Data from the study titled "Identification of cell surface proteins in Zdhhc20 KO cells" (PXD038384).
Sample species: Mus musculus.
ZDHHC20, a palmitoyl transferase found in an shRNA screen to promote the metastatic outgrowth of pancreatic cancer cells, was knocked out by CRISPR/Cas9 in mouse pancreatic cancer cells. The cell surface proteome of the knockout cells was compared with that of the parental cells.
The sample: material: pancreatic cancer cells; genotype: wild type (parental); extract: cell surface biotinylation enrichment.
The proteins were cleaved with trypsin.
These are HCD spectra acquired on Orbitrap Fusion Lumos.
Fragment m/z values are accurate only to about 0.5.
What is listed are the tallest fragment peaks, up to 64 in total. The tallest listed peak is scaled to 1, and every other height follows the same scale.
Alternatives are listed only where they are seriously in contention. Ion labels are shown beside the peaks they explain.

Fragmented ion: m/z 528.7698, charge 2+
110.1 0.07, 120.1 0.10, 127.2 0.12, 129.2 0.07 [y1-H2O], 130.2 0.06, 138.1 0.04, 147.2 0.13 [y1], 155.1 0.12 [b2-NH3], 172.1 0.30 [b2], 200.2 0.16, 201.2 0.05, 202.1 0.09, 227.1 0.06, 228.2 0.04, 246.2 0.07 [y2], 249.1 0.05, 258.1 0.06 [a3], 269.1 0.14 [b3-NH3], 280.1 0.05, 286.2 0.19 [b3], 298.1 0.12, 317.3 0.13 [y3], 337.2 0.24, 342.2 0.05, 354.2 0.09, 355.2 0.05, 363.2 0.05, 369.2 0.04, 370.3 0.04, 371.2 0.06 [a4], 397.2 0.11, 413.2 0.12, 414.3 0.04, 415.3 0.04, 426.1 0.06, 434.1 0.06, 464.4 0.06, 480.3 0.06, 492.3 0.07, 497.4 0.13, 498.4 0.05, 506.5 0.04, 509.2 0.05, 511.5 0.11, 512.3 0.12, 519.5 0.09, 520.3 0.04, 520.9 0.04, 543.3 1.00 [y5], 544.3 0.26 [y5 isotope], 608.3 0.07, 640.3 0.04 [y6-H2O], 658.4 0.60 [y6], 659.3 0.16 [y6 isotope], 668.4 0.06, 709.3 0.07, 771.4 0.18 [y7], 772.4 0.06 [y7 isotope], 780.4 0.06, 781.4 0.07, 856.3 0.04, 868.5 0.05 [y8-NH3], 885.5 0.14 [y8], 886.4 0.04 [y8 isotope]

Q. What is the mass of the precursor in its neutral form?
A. 1055.525 Da, i.e. (m/z − 1.00728) × 2.

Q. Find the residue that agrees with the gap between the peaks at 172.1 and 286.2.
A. Difference 114.1, in line with asparagine (N) (residue mass 114.0).

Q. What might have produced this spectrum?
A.
#1 GNNIDPEAVK: 0.99

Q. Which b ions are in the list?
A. b2 and b3.

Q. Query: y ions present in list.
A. y1, y2, y3, y5, y6, y7 and y8.

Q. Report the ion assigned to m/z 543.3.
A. Identity of m/z 543.3: y5 - the last 5 residues (PEAVK), charge 1+.